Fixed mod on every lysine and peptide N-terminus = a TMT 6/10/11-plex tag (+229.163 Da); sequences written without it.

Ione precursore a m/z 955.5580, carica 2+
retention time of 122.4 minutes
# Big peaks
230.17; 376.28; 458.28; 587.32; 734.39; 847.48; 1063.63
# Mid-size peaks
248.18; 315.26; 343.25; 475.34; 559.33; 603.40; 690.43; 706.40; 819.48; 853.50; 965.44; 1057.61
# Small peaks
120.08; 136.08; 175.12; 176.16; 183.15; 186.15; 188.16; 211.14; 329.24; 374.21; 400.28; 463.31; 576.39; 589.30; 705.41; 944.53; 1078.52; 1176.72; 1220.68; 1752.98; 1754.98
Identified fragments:
376.28 → y1+
475.34 → y2+
603.40 → y3+
690.43 → y4+
853.50 → y5+
1063.63 → y7+
1176.72 → y8+
343.25 → b1+
458.28 → b2+
587.32 → b3+
734.39 → b4+
847.48 → b5+
944.53 → b6+
1057.61 → b7+
1220.68 → b8+
315.26 → a1+
559.33 → a3+
706.40 → a4+
819.48 → a5+
183.15 → int LP-CO
211.14 → int LP
374.21 → int PIY
589.30 → int PIYSQ
120.08 → imm. F
136.08 → imm. Y
230.17 → intact tag
Possible sequences:
#1 LDEFLPIYSQVK 0.99
Modified residues: only the fixed ones; Theoretical neutral mass: 1909.0966 Da; Precursor error: +2.5 ppm; Bond coverage: 11 of 11; Order not shown by the fragments: none

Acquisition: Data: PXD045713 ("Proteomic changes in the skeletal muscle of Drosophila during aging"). The sample originates from Drosophila melanogaster. Sample details: run type: fraction series; strain: w1118; material: thorax (skeletal muscle), male; mixed conditions: age 1 week and 8 weeks; fraction: 15. Digestion protease: trypsin. Instrument and fragmentation method: Orbitrap Fusion, HCD.